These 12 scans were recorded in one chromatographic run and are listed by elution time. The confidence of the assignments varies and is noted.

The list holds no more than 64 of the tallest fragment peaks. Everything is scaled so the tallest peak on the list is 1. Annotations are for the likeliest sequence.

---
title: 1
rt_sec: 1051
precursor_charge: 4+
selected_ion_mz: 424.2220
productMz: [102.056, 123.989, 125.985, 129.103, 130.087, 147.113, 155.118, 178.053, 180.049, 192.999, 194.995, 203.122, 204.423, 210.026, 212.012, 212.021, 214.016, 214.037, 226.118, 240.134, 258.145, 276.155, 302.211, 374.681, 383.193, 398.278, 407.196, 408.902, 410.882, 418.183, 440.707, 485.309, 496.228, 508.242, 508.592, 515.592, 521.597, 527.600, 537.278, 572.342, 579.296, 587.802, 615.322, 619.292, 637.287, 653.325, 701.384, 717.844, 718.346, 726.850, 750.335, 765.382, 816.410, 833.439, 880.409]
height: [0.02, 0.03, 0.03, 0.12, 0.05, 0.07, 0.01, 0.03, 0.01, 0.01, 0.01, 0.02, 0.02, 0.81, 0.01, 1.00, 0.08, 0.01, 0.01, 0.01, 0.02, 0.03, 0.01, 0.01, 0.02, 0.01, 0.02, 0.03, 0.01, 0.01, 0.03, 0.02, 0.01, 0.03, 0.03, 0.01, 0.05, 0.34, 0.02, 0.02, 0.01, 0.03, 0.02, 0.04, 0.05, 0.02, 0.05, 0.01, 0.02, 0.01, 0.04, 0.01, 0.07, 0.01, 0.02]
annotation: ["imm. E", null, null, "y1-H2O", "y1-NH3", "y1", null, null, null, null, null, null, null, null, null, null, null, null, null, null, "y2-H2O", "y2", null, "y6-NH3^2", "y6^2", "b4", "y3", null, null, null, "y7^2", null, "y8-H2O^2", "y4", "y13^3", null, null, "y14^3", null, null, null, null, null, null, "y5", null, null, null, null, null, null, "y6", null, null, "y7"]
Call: LGGK(me3)LSSEDKETMEK, 85%; alternatively other, 15%
Elemental formula: C71H124N18O27S; Mass error: -0.9 ppm

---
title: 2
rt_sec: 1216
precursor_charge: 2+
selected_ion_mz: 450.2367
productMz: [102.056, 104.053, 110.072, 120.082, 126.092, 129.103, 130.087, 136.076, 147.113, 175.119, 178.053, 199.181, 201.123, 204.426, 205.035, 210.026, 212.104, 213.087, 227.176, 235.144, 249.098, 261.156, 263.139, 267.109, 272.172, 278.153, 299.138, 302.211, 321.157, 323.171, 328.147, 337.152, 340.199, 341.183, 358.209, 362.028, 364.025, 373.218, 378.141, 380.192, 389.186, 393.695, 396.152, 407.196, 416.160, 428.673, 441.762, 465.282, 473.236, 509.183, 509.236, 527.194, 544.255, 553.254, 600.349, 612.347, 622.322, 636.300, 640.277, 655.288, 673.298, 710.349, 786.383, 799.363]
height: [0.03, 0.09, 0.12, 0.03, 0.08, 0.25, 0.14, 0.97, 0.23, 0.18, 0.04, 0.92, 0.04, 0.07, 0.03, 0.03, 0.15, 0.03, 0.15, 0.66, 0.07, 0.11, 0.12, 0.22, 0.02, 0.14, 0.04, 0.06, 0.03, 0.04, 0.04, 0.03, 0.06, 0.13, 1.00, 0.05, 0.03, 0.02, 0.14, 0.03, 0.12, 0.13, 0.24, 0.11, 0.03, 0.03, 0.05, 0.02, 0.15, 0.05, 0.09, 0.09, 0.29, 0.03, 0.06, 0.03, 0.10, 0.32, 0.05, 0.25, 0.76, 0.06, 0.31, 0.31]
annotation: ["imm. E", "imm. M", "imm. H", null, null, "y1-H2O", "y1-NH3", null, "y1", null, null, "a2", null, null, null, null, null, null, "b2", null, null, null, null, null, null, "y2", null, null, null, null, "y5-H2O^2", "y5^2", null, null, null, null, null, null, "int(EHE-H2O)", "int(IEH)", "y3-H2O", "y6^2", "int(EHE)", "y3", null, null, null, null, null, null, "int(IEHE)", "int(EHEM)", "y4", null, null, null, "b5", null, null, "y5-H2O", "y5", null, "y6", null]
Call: LIEHEMK, 99%
Elemental formula: C39H66N10O12S; Mass error: +0.7 ppm; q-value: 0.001; Peptide ends: one end was not made by the enzyme

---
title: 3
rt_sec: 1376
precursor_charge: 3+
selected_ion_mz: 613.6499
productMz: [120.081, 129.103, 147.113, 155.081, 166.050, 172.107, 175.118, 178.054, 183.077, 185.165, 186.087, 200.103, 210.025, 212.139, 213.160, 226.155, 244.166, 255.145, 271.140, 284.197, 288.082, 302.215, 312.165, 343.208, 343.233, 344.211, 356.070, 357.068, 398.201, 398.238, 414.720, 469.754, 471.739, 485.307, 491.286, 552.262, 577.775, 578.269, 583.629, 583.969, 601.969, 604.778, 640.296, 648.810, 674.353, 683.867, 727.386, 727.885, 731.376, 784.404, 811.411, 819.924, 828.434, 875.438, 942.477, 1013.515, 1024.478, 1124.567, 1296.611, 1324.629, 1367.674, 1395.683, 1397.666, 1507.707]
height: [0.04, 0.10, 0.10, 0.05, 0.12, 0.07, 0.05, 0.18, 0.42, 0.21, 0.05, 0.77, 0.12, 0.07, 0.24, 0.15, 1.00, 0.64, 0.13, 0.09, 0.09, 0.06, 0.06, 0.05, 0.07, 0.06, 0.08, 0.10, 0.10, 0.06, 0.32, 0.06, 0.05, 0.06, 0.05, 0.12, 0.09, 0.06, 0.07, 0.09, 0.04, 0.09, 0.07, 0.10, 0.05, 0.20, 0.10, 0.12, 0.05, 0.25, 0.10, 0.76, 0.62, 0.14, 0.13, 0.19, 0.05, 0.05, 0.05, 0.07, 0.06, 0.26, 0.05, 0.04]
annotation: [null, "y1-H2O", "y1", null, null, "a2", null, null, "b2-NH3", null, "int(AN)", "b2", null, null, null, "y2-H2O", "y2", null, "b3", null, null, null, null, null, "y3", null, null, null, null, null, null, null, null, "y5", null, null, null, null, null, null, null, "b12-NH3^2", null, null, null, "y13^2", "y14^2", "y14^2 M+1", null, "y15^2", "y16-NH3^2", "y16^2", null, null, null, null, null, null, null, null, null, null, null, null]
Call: AQANSPRPAMNSQAAVPK via the M+1 peak, 90%
Elemental formula: C76H128N26O25S; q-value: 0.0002

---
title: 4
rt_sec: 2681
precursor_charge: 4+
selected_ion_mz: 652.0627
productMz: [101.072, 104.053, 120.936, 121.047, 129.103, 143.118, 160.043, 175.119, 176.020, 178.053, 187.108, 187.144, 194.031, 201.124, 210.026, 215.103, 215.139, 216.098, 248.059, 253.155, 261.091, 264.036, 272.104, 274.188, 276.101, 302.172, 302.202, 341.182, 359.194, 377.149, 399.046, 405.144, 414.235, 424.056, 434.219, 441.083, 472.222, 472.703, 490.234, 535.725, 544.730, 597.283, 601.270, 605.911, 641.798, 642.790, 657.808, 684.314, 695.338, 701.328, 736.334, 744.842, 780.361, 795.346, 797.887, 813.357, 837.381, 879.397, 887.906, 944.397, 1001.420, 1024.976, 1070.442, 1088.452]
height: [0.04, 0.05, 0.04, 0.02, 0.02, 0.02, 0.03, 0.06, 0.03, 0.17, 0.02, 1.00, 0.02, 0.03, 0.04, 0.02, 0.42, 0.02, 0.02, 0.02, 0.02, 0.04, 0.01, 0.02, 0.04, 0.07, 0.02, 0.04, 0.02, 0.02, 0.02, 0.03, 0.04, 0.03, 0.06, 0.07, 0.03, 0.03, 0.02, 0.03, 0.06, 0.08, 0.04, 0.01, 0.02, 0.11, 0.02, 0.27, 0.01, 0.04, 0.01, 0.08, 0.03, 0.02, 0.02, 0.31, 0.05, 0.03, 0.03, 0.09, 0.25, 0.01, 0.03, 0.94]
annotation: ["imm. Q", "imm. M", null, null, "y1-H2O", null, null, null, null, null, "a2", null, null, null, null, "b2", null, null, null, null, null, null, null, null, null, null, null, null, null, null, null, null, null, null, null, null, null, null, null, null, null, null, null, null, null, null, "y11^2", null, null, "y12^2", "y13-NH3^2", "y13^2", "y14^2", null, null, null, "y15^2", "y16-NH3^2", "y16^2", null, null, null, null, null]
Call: VDLTQSSVTNASSGNDHLNMEKEK via the M+1 peak, 90%
Elemental formula: C105H174N32O43S; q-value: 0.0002

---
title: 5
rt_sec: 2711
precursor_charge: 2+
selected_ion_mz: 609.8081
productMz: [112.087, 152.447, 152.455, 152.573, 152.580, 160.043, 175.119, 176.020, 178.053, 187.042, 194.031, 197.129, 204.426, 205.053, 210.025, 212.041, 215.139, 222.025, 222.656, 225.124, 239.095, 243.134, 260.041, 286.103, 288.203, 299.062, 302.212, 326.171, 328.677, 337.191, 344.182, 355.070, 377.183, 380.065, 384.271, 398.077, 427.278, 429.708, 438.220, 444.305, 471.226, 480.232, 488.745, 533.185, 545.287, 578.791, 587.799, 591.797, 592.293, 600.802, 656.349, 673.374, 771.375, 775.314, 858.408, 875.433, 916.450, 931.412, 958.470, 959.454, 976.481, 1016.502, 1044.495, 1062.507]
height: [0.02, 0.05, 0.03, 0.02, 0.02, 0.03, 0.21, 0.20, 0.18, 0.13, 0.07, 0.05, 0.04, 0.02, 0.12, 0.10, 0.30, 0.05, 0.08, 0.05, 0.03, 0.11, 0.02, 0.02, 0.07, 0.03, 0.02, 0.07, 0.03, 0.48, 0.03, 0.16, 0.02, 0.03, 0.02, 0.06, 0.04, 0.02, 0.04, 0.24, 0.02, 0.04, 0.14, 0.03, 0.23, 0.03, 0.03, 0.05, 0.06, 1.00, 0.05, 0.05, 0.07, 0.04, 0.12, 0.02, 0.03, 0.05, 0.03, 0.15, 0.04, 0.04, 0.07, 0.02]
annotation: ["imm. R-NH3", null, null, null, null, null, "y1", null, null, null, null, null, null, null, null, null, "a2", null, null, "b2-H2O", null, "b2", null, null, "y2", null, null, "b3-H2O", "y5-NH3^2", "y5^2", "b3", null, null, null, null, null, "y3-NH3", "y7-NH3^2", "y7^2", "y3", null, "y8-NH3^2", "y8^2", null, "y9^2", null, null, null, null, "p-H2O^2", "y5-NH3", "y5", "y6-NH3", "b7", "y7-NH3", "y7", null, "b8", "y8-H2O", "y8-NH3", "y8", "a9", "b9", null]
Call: ELTSDNDRLR, 99%
Elemental formula: C48H83N17O20; Mass error: +1.3 ppm; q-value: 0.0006; Peptide ends: one end was not made by the enzyme

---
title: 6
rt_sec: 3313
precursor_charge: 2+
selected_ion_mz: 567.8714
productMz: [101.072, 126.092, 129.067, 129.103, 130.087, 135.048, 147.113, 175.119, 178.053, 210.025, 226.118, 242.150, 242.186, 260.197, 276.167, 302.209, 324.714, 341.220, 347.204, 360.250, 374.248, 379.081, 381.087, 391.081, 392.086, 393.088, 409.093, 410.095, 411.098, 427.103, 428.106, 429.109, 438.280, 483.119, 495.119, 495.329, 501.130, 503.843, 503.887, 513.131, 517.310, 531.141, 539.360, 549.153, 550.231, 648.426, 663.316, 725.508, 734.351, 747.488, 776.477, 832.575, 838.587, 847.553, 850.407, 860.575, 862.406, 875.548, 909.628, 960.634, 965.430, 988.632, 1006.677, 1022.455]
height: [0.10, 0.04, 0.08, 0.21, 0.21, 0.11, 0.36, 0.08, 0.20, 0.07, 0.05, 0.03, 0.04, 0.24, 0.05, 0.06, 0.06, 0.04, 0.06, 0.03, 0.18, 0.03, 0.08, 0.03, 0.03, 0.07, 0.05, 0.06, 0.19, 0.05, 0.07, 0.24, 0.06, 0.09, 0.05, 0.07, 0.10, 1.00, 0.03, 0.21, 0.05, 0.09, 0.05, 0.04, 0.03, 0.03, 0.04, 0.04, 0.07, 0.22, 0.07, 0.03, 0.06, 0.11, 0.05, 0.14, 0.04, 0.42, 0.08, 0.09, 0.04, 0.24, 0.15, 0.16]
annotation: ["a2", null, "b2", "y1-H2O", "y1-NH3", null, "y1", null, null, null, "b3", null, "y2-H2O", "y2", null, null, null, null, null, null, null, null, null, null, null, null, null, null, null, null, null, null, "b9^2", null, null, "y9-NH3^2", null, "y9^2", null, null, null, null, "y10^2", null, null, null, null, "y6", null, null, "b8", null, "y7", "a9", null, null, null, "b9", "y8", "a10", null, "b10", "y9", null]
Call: GAPALRPLVIK, 99%
Elemental formula: C53H95N15O12; Mass error: -0.2 ppm; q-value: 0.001; Peptide ends: one end was not made by the enzyme

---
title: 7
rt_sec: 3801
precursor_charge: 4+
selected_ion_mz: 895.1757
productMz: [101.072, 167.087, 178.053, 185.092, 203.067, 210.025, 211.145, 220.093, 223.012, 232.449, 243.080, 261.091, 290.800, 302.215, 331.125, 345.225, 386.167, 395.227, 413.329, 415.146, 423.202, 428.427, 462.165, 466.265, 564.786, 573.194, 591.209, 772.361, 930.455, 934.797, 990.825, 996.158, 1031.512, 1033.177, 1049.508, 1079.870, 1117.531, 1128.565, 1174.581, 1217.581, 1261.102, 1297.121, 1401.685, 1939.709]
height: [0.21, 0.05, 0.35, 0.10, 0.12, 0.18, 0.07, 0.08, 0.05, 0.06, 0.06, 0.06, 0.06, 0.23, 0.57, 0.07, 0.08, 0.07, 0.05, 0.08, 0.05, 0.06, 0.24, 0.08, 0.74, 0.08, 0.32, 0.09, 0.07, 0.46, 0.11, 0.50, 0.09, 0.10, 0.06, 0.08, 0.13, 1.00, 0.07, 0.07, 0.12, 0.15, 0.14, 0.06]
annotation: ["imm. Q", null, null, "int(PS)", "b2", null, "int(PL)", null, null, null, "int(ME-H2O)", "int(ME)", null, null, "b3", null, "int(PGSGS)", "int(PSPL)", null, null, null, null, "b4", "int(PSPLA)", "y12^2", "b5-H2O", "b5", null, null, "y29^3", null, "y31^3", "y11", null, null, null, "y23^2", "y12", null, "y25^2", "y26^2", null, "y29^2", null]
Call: SDQMEPSPLASSLSDTNKDSTGSLPGSGSTHGTSLK via the M+1 peak, 90%
Elemental formula: C145H238N42O61S; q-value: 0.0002

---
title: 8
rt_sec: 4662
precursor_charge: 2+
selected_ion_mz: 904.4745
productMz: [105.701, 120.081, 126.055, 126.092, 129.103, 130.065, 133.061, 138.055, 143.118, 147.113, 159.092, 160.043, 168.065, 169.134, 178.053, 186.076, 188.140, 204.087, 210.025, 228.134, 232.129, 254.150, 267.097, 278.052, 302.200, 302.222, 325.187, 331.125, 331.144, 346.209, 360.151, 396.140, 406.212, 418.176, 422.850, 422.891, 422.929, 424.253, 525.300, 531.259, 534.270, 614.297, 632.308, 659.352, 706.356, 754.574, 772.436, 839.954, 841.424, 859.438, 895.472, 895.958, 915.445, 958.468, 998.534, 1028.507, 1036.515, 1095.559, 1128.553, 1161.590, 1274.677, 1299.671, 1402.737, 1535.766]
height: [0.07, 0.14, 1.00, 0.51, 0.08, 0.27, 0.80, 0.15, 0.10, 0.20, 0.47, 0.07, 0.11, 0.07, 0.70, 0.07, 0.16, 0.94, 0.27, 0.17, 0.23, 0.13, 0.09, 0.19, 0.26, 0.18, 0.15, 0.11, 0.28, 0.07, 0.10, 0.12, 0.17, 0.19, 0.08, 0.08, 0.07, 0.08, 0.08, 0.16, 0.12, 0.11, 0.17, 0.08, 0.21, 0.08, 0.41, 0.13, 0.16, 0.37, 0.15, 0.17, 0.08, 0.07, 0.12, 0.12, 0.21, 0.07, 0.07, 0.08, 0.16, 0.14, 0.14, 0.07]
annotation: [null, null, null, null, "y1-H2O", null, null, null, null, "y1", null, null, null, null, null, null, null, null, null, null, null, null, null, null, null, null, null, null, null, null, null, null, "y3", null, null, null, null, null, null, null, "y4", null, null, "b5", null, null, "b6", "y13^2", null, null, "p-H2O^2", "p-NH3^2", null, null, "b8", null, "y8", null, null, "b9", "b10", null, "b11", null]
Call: ERYPILPEYLQC(cam)VK, 99%
Elemental formula: C83H130N20O23S; Mass error: +0.3 ppm; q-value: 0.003; Peptide ends: one end was not made by the enzyme

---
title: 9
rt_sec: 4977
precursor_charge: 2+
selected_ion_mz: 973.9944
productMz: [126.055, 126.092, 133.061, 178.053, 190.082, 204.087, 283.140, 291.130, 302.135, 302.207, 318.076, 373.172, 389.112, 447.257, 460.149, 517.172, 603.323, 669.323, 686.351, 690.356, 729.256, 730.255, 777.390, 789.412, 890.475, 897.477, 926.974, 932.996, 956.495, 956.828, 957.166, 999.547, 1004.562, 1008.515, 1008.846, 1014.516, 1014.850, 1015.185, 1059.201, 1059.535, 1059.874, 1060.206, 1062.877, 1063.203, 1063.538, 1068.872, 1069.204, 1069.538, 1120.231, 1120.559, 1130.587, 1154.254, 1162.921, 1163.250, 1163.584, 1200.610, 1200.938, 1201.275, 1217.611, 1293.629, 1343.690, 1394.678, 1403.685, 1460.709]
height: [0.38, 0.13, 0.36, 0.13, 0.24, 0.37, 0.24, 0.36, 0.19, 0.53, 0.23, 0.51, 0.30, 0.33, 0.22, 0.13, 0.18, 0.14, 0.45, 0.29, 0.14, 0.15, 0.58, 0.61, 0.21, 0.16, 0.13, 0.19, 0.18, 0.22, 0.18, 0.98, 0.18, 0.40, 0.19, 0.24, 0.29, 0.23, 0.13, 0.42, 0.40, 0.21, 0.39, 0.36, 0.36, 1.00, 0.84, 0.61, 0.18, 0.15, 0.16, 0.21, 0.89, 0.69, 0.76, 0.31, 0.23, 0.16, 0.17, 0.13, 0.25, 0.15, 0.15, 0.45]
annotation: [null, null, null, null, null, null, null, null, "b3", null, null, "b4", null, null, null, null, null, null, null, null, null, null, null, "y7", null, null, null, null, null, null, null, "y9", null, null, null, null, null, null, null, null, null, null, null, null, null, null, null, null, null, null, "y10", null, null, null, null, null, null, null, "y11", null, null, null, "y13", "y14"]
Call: SVDAIGGESMPIPTIDTSR via the M+1 peak, 90%
Elemental formula: C81H136N22O31S; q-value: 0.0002

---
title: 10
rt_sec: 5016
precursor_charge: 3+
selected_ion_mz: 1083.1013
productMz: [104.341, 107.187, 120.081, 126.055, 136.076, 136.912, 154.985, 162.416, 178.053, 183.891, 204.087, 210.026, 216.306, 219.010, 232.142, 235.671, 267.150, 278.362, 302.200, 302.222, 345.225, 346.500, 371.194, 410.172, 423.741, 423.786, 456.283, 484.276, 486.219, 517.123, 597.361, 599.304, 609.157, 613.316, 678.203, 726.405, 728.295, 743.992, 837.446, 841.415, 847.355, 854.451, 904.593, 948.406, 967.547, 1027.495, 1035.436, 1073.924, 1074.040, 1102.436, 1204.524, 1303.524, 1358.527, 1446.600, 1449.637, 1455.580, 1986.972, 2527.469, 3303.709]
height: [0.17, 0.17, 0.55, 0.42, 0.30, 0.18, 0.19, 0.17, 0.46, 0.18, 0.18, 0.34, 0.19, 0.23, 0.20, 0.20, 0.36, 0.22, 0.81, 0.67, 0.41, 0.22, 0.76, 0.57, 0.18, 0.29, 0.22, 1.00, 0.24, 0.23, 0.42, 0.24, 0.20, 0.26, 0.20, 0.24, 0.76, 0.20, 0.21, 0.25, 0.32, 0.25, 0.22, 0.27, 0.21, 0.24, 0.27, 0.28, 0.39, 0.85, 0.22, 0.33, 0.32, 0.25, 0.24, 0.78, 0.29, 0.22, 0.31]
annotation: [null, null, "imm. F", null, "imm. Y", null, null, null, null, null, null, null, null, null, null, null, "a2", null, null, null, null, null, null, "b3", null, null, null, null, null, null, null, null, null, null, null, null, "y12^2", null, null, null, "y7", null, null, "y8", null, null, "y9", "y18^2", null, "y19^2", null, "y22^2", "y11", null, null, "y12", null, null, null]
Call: FFDMTQ(deam)C(cam)IGPNGYMEPYC(cam)STAC(cam)MNSHK, 50%; alternatively FFDMTQC(cam)IGPNGYMEPYC(cam)STAC(cam)MNSHK via the M+1 peak, 40%
The 1 Da shift has two readings: isotope or deamidation.

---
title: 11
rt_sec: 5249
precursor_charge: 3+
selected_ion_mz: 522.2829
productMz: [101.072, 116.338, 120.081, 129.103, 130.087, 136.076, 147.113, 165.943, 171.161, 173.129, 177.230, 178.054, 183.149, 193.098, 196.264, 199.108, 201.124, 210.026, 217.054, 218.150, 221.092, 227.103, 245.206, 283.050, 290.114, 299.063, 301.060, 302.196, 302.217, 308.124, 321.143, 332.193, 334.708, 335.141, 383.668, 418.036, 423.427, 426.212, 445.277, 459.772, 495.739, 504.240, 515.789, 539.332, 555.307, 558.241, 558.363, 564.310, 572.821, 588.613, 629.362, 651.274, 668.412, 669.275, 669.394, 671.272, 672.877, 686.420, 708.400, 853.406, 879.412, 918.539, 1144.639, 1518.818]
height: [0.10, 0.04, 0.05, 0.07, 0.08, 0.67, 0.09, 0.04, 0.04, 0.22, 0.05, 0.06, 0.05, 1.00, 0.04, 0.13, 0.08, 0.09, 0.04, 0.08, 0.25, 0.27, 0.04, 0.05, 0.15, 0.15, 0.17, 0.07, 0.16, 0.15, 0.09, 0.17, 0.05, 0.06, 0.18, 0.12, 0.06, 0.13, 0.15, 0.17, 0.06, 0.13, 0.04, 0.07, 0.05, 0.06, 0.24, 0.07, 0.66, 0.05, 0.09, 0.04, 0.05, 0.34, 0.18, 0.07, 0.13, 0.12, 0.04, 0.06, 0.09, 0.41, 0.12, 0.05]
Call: no peptide assigned

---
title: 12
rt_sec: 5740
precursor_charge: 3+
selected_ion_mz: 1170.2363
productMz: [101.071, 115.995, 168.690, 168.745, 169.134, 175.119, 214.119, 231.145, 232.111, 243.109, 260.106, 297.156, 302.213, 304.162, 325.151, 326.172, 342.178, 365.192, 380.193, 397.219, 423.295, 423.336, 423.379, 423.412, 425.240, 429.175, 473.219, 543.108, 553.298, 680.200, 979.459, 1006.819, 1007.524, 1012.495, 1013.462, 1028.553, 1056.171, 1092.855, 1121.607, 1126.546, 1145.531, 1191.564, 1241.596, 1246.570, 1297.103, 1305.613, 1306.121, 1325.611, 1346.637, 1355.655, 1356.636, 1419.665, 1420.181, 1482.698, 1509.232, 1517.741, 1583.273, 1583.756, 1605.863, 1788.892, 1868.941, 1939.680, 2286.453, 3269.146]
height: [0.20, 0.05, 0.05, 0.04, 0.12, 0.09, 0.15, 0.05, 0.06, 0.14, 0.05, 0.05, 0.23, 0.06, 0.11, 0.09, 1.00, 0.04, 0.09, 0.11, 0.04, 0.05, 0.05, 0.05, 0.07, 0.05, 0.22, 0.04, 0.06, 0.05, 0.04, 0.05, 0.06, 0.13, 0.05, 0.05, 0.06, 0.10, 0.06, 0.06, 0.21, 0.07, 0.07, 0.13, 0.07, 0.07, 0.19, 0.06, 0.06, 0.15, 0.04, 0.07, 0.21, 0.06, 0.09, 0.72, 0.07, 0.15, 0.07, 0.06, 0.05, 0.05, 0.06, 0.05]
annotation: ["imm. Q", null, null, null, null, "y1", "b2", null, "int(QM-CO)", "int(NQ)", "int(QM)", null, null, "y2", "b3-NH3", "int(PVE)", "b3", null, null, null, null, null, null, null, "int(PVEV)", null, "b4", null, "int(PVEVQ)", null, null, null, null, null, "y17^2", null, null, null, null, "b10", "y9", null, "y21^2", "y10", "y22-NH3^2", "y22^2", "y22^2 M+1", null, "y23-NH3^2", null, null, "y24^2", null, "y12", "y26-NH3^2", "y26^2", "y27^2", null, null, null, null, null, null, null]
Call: VNQMPVEVQTELLEADLDHVTPEIMNQEER via the M+2 peak, 70%; alternatively VNQMPVEVQ(deam)TELLEADLDHVTPEIMNQEER via the M+1 peak, 20%
The 1 Da shift has two readings: isotope or deamidation.

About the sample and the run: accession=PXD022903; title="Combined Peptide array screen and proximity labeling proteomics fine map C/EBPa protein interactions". The sample originates from Homo sapiens. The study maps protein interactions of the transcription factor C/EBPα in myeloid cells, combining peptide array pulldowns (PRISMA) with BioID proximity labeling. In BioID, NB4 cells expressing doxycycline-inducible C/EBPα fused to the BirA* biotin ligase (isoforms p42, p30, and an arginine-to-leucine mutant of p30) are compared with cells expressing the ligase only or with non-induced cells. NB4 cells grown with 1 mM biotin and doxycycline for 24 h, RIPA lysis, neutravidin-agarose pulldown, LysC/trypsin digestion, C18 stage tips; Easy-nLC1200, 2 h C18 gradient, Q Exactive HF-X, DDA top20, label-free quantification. Sample conditions: strain: NB4; material: cells; extract: neutravidin pulldown of biotinylated proteins; method: BioID, label-free DDA, Q Exactive HF-X. The proteins underwent trypsin digestion. The data were collected using HCD fragmentation.